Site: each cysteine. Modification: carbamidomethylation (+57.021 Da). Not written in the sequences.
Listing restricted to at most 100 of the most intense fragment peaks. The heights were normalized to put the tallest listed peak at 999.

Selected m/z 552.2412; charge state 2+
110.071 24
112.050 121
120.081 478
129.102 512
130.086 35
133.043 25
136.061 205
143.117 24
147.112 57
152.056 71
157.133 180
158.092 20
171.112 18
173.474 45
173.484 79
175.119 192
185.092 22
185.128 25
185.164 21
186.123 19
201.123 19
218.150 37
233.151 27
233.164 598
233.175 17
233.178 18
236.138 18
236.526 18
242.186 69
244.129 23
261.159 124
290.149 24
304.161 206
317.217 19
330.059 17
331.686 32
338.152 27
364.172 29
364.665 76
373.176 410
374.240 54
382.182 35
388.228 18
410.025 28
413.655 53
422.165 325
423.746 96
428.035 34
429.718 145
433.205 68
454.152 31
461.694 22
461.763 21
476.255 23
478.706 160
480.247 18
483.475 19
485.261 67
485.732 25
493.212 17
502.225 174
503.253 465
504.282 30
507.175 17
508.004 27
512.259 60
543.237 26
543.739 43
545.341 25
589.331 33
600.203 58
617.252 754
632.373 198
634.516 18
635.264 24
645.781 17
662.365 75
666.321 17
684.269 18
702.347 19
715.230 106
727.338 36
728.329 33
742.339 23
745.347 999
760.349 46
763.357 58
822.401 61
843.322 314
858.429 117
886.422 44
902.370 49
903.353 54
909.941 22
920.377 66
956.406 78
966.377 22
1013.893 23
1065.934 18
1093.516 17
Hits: {"FLKDS[+79.9663]EER": "confident, 99%"}
Monoisotopic mass: 1102.4696 Da; Explained intensity: 63%; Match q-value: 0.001; Protein's organism: Alicyclobacillus acidoterrestris; Measured neutral mass: 1102.468 Da; Order taken from the database: none
Peaks accounted for: 175.119 (y1+) | 304.161 (y2+) | 433.205 (y3+) | 600.203 (y4+) | 715.230 (y5+) | 843.322 (y6+) | 422.165 (y6++) | 956.406 (y7+) | 478.706 (y7++) | 261.159 (b2+) | 504.282 (b4+) | 158.092 (y1-NH3+) | 502.225 (y4-H3PO4+) | 617.252 (y5-H3PO4+) | 745.347 (y6-H3PO4+) | 373.176 (y6-H3PO4++) | 413.655 (y6-NH3++) | 858.429 (y7-H3PO4+) | 429.718 (y7-H3PO4++) | 244.129 (b4-NH3++) | 702.347 (b6-H3PO4+) | 233.164 (a2+) | 503.253 (prec-H3PO4++) | 543.237 (prec-H2O++) | 242.186 (internal LK) | 120.081 (imm(F))

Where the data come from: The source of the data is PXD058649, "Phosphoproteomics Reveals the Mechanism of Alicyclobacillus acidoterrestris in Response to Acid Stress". This sample is of Alicyclobacillus acidoterrestris origin. Cells ground in liquid nitrogen, lysed in urea buffer, TCA precipitated, trypsin digested, reduced and alkylated; phosphopeptides enriched; LC-MS/MS on Q Exactive HF. Sample details: material: cells; medium: AAM medium. Proteins were subjected to digestion with trypsin. Instrument = Q Exactive HF; fragmentation = HCD.